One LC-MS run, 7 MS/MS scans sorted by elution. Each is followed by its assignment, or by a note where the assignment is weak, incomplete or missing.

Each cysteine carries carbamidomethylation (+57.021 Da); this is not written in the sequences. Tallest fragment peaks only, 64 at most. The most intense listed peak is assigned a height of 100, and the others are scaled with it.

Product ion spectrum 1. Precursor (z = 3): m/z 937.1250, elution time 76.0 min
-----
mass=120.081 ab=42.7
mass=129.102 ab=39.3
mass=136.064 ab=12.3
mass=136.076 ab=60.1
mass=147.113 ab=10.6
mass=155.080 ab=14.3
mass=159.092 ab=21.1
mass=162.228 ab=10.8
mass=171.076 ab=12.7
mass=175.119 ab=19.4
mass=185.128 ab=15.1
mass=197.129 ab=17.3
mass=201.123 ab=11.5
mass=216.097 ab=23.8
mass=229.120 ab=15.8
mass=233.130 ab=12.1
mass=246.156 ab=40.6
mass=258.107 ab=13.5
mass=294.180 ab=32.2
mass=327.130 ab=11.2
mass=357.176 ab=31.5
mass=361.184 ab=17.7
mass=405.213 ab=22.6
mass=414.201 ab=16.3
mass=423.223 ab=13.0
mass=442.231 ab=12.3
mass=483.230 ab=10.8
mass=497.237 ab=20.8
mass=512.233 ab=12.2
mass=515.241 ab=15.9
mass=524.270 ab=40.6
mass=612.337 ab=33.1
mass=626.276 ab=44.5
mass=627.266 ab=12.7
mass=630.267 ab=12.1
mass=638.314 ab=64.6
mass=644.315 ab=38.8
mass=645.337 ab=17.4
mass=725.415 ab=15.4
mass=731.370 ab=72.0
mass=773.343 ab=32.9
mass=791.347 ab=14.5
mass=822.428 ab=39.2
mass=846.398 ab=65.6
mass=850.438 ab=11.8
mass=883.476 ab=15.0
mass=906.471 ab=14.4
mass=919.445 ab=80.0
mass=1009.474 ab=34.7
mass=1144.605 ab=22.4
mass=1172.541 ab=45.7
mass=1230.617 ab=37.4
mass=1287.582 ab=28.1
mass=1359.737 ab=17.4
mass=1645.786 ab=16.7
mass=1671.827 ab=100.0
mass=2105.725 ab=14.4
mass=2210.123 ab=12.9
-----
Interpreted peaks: 175.119 y1, 246.156 y2, 361.184 y3, 731.370 y7, 846.398 y8, 1009.474 y9, 1172.541 y10, 229.120 b2, 357.176 b3, 612.337 b6, 725.415 b7, 524.270 b5-NH3, 201.123 a2, 442.231 EQIA internal, 136.076 imm. Y
ID: VEQIAAIAQELNELDYYDSPSVN(+0.98)AR
How sure: highly likely
Elemental formula: C122H189N31O45
Bonds covered: 11 of 24

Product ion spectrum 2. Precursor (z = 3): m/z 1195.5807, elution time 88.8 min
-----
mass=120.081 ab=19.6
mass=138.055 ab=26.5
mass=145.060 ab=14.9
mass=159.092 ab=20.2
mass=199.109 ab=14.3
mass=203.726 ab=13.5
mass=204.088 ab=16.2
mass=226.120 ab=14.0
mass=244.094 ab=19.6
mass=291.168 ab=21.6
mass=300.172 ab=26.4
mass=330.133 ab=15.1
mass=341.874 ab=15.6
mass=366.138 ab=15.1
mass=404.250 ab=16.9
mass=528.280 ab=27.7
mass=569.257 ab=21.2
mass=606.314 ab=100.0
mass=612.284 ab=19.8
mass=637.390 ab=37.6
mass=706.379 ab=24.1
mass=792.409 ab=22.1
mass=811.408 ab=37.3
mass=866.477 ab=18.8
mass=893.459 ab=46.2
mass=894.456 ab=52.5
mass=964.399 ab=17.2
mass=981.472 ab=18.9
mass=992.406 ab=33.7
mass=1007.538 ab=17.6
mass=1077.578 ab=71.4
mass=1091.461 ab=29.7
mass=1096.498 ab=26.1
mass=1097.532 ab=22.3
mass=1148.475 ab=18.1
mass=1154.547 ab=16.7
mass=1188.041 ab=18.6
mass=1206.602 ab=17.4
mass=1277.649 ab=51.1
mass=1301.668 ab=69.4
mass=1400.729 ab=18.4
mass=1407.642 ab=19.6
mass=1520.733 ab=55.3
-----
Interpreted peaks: 291.168 y3, 404.250 y4, 606.314 y6, 792.409 y8, 893.459 y9, 1077.578 y11, 1206.602 y12, 1277.649 y13, 1520.733 y15, 300.172 b2, 528.280 b4, 866.477 b7, 1407.642 y27-NH3 2+, 145.060 GS internal, 226.120 PQ internal, 244.094 NE internal, 569.257 PQIDD internal, 159.092 imm. W, 894.456 y9 iso1
ID: WLVEPQIDDPNSNLEEAINEAEAITSVN(+0.98)SLGSK as its M+1 isotope
How sure: more likely than not

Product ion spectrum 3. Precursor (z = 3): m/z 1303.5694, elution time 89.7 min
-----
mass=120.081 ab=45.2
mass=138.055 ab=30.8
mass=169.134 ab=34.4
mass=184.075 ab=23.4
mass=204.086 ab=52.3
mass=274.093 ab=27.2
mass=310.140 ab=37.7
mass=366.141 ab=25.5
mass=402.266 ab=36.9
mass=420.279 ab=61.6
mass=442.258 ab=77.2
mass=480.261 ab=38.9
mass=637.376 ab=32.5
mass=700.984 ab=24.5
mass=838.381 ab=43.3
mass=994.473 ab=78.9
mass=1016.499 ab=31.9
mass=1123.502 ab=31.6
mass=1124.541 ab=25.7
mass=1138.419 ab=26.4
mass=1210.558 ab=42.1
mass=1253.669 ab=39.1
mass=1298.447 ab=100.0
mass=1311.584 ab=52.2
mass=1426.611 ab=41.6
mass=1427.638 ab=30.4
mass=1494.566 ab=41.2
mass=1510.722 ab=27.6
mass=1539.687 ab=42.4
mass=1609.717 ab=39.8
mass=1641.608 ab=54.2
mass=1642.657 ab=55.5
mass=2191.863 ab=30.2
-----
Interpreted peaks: 480.261 y4, 838.381 y7, 994.473 y9, 1123.502 y10, 1311.584 y12, 1426.611 y13, 1539.687 y14, 120.081 imm. F
ID: CPCCYGPLECPVFPTELAFALDTSEGVN(+0.98)QDTFGR
How sure: less likely
Could also be: CPCCYGPLECPVFPTELAFALDTSEGVNQ(+0.98)DTFGR, less likely
Localization is not certain.

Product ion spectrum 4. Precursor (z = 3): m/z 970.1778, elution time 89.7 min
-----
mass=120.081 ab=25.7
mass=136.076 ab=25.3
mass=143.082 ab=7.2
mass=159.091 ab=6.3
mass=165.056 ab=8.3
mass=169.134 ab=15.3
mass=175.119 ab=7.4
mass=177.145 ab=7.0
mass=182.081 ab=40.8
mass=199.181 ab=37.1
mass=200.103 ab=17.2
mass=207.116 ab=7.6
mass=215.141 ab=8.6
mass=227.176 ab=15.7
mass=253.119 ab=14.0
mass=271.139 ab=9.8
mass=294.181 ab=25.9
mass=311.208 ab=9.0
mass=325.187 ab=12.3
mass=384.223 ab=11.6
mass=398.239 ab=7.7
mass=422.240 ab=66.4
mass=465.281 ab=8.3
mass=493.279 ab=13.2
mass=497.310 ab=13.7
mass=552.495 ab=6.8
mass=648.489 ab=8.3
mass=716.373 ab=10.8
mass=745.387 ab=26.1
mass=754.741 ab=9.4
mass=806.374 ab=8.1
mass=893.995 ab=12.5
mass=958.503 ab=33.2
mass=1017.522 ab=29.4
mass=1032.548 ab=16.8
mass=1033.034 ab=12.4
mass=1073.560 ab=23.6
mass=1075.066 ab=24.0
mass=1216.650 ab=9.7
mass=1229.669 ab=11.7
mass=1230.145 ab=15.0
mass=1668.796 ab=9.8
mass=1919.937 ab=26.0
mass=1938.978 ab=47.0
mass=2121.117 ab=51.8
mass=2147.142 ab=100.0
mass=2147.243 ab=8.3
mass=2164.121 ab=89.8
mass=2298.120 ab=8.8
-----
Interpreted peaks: 175.119 y1, 745.387 y6, 200.103 b2, 271.139 b3, 384.223 b4, 497.310 b5, 1017.522 b17 2+, 1073.560 b18-NH3 2+, 136.076 imm. Y, 159.091 imm. W
ID: AQALLWLYICTLEAKMQEGIERDR as its M+1 isotope
How sure: more likely than not

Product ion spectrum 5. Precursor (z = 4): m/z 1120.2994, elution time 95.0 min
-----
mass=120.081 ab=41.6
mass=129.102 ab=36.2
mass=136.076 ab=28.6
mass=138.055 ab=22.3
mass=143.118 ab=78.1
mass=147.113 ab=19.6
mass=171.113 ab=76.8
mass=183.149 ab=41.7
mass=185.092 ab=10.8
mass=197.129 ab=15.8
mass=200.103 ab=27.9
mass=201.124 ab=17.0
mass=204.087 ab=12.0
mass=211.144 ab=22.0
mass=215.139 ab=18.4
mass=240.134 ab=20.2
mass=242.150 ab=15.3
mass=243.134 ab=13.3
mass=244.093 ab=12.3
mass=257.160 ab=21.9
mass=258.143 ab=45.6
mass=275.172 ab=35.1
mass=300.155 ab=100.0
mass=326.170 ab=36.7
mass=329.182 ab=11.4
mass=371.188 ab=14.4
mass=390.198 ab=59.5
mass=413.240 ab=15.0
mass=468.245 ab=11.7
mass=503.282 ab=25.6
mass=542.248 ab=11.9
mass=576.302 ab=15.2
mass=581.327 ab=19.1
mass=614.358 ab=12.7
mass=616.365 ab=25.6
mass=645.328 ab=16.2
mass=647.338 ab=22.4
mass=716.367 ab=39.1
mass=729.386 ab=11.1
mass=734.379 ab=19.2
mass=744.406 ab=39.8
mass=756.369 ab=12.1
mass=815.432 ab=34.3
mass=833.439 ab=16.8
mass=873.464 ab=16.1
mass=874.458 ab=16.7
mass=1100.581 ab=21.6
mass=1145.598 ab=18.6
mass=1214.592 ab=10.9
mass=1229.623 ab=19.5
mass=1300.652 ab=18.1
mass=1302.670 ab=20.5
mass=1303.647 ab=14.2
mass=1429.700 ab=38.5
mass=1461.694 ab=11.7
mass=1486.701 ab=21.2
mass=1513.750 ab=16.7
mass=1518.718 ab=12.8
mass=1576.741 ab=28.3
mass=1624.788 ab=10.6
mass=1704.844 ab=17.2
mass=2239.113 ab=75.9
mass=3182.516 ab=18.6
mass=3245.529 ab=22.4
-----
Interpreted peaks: 147.113 y1, 275.172 y2, 390.198 y3, 503.282 y4, 616.365 y5, 873.464 y7, 1100.581 y9, 1229.623 y10, 1300.652 y11, 1429.700 y12, 1576.741 y13, 1704.844 y14, 1518.718 y26 2+, 171.113 b2, 300.155 b3, 413.240 b4, 576.302 b5, 647.338 b6, 734.379 b7, 833.439 b8, 1145.598 b11, 129.102 y1-H2O, 257.160 y2-H2O, 258.143 y2-NH3, 1486.701 y26-CH4SO 2+, 3182.516 y28-CH4SO, 716.367 b7-H2O, 815.432 b8-H2O, 143.118 a2, 183.149 PL-CO internal, 185.092 SP internal, 197.129 TL-H2O internal, 200.103 AQ internal, 201.124 LS internal, 211.144 PL internal, 215.139 TL internal, 242.150 QL internal, 243.134 EI internal, 244.093 EN internal, 326.170 PLD internal, 329.182 QLS internal, 542.248 PLDSE internal, 136.076 imm. Y
ID: AVEIYASVAQLSPLDSETLEN(+0.98)EAN(+0.98)NIKM(+15.99)EAENLEQLIDQK
How sure: less likely
Could also be: AVEIYASVAQLSPLDSETLENEAN(+0.98)NIKM(+15.99)EAENLEQLIDQK as its M+1 isotope, less likely; AVEIYASVAQLSPLDSETLEN(+0.98)EANN(+0.98)IKM(+15.99)EAENLEQLIDQK, less likely; AVEIYASVAQLSPLDSETLENEANN(+0.98)IKM(+15.99)EAENLEQLIDQK as its M+1 isotope, less likely

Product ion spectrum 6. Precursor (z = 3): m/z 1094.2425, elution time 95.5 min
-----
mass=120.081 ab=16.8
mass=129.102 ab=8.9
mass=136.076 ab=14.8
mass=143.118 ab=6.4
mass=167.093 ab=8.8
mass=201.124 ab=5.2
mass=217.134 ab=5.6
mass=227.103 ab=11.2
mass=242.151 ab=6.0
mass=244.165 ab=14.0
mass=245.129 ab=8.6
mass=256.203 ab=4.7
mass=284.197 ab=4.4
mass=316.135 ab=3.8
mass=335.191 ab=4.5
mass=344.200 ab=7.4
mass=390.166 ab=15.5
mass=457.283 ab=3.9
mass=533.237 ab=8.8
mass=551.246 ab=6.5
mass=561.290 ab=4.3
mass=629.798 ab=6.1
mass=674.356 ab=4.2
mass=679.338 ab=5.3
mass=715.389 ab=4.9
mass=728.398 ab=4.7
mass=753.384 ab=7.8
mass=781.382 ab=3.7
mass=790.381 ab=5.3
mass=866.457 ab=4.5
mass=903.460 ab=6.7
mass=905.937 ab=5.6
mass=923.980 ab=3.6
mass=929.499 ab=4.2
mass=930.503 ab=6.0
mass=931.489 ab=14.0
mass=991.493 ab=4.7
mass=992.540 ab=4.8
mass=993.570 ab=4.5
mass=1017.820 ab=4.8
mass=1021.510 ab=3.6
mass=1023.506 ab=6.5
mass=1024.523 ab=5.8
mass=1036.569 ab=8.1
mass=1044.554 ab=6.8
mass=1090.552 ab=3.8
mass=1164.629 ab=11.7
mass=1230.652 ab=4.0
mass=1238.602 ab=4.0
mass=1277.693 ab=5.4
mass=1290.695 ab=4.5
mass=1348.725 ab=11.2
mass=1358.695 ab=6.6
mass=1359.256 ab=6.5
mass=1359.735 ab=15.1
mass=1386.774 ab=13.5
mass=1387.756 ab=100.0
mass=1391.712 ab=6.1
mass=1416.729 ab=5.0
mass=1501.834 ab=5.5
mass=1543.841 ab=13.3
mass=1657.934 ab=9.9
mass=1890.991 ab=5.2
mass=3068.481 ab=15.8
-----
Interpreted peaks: 244.165 y2, 561.290 y5, 931.489 y8, 1044.554 y9, 1290.695 y11, 1387.756 y12, 551.246 b6, 1391.712 b15, 129.102 y1-H2O, 533.237 b6-H2O, 790.381 b9-H2O, 903.460 b10-H2O, 242.151 ALG internal, 390.166 PEY internal, 457.283 LPFV internal, 120.081 imm. F, 136.076 imm. Y
ID: SAASYALGSISVGNLPEYLPFVLQEITSQ(+0.98)PK
How sure: more likely than not

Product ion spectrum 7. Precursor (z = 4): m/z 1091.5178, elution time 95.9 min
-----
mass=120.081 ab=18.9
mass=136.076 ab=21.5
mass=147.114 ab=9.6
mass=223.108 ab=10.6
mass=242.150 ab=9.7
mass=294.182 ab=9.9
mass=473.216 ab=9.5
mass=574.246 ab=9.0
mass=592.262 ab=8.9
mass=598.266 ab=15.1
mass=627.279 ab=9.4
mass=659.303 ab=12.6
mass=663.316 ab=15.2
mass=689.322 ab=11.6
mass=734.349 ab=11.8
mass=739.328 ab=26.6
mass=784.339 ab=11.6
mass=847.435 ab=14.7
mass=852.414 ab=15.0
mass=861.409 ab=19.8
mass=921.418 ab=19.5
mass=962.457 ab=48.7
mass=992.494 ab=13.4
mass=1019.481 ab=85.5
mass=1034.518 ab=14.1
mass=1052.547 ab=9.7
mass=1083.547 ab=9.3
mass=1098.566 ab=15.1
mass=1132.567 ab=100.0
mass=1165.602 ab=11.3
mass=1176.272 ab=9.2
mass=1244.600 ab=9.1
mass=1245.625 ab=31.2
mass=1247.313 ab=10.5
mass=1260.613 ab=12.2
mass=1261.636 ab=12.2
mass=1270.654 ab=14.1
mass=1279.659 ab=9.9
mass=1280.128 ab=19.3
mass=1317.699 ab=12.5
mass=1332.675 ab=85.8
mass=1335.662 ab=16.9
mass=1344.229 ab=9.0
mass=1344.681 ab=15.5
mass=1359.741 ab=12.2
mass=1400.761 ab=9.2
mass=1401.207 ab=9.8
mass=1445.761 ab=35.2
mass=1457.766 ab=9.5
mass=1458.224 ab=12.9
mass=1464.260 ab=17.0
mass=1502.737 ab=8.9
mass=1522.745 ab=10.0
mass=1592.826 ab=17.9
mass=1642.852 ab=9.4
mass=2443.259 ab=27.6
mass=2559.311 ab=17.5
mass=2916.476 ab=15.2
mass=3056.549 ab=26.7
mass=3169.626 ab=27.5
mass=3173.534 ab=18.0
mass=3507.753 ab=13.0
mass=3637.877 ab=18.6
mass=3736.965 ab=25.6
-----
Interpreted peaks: 147.114 y1, 294.182 y2, 689.322 y5, 861.409 y7, 962.457 y8, 1132.567 y10, 1260.613 y11, 1502.737 y13, 2443.259 y21, 1279.659 y22 2+, 473.216 y8-NH3 2+, 1270.654 y22-H2O 2+, 598.266 b6-NH3, 784.339 b7-NH3, 120.081 imm. F
ID: AAPFNNWMEGAMEDLQDTFIVHTIEEIQGLTTAHEQ(+0.98)FK
How sure: highly likely
Elemental formula: C194H288N48O63S2
Bonds covered: 10 of 37

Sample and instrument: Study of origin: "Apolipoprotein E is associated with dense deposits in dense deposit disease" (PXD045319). The sample derives from Homo sapiens. FFPE kidney sections; glomeruli laser-microdissected, heat-extracted in Tris/zwittergent, reduced (TCEP), alkylated, trypsin/LysC digested; nanoLC C18 80-min gradient, DDA on Orbitrap Exploris 480 or Q Exactive HF. Enzyme: trypsin.